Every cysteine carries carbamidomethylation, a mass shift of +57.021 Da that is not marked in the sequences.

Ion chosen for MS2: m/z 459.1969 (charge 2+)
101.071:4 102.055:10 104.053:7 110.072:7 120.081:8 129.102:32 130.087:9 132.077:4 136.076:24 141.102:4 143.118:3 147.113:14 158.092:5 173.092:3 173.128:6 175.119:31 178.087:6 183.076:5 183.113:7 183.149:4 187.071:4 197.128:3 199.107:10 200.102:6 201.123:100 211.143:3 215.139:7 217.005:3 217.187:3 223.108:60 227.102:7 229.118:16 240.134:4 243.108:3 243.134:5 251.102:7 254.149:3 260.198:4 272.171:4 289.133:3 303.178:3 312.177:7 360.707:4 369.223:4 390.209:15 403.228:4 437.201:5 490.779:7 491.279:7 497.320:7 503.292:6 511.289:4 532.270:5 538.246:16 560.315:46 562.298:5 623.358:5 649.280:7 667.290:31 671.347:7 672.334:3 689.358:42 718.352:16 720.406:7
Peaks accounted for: y1 +R = 175.119; y3 +MM = 437.201; y4 +T = 538.246; y5 +E = 667.290; b2 +SY = 251.102; y1-17 = 158.092; y2-17 = 289.133; y5-18 = 649.280; a2 = 223.108; E immonium = 102.055; M immonium = 104.053; Y immonium = 136.076
Peptide call: SYETMMR, 99%
Chemical formula: C37H60N10O13S2
Theoretical neutral mass: 916.3783 Da
Matched intensity: 29%
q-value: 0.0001
Protein's organism: Homo sapiens
Order not fixed by the main ion series: S1-Y2

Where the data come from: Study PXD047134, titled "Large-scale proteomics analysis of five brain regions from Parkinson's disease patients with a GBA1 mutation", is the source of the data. Sample origin: Homo sapiens. Recorded for this sample: material: brain tissue; clinical group: idiopathic Parkinson's disease. Enzymatic digestion was performed using trypsin. MS2 spectra: HCD, acquired on Q Exactive HF.